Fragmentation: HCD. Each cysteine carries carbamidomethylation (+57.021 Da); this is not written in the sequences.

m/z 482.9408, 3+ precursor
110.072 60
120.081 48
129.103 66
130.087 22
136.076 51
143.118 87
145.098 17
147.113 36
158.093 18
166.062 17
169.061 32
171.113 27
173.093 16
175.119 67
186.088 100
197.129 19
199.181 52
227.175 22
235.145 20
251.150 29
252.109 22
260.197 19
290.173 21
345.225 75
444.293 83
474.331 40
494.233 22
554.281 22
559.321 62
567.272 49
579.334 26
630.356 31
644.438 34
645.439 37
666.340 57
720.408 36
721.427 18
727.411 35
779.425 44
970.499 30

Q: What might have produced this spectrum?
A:
  LLIHNEPADVGLR, probability 0.99

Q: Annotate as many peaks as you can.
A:
* 110.07 = immonium H
* 158.09 = y1-NH3
* 175.12 = y1
* 199.18 = a2
* 227.18 = b2
* 345.23 = y3
* 444.29 = y4
* 494.23 = int. IHNE
* 554.28 = y10++
* 559.32 = y5
* 630.36 = y6
* 720.41 = b6
* 727.41 = y7
* 970.50 = y9

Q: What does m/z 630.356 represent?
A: m/z: 630.356 | Ion: y6 | Description: the last 6 residues (ADVGLR), charge 1+

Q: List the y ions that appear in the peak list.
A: y1, y3, y4, y5, y6, y7, y9 and y10.

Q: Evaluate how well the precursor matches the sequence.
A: Taking 482.9403 as the calculated m/z, the error equals +1.0 ppm.

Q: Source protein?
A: Glucose-6-phosphate exchanger SLC37A4 (SLC37A4, O43826), residues 185 to 197.